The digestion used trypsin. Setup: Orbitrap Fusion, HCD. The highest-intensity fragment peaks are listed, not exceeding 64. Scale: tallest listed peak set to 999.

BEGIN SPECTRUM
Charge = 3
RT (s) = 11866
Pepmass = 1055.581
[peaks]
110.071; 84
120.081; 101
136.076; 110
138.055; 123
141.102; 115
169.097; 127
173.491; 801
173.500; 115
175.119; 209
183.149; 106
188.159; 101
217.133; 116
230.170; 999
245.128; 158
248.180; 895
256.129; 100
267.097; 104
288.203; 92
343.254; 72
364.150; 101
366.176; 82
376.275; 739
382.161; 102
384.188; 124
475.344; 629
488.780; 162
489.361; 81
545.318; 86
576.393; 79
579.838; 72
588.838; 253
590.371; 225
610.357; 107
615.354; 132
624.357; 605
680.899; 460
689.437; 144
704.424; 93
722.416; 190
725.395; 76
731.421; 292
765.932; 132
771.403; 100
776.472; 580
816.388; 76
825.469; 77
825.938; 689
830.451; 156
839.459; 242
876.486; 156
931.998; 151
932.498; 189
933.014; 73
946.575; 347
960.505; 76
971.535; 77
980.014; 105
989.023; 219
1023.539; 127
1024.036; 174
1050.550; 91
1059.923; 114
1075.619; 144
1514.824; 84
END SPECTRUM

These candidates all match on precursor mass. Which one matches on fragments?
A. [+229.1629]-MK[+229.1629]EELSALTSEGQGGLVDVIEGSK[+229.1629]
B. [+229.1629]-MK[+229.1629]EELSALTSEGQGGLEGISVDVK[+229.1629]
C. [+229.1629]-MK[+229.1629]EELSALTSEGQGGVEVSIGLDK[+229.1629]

The answer is B.

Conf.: 99%
Interpreted peaks: 376.275 (y1 +K[+229.1629]); 475.344 (y2 +V); 590.371 (y3 +D); 689.437 (y4 +V); 776.472 (y5 +S); 946.575 (y7 +GI); 1075.619 (y8 +E); 488.780 (b4++); 545.318 (b5++ +L); 588.838 (b6++ +S); 624.357 (b7++ +A); 680.899 (b8++ +L); 731.421 (b9++ +T); 839.459 (b11++ +SE); 931.998 (b13++ +GQ); 960.505 (b14++ +G); 989.023 (b15++ +G); 579.838 (b6-H2O++); 615.354 (b7-H2O++); 722.416 (b9-H2O++); 765.932 (b10-H2O++); 830.451 (b11-H2O++); 980.014 (b15-H2O++); 230.170 (cleaved tag); 932.498 (b13++ isotope)